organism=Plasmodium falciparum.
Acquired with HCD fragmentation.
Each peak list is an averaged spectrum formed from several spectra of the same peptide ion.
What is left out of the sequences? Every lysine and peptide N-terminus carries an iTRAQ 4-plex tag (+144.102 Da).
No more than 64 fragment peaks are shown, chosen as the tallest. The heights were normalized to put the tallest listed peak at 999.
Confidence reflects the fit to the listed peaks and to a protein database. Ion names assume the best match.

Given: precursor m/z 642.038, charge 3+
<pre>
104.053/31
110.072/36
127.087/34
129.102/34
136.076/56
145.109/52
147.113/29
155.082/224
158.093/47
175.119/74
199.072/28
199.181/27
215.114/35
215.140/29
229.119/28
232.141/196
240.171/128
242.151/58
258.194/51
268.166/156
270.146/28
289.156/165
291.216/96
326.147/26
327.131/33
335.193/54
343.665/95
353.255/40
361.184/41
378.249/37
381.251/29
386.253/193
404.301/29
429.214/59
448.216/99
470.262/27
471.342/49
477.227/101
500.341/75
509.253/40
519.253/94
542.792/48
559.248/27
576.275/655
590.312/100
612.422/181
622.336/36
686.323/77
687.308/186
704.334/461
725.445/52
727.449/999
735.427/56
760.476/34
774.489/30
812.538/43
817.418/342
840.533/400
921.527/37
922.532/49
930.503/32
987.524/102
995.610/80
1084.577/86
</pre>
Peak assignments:
727.449  b5
576.275  y6
704.334  y7
840.533  b6
817.418  y8
155.082  int(PG)
232.141  y2
386.253  b2
687.308  y7-NH3
612.422  b4
268.166  int(LPG)
987.524  y10
448.216  y4
343.665  y7-H2O(2+)
519.253  y5
1084.577  y11
686.323  y7-H2O
175.119  y1
242.151  int(QL)
145.109  whole tag
258.194  b1
471.342  a3
542.792  y11(2+)
158.093  y1-NH3
812.538  a6
361.184  y3
215.114  y2-NH3
127.087  int(PG-CO)
930.503  y9
381.251  int(LPGI)
229.119  int(LD)
559.248  y6-NH3
470.262  int(QLLD)
Call: IQLLDLPGIIQGASEGR
Est. probability: 99%
Runners-up: none found
Chemical formula: C82[13C]3H146N23[15N]O26
Monoisotopic mass: 1923.0911 Da
Share of listed intensity explained: 76%
Bonds covered: 15 of 16
Order not shown by the fragments: none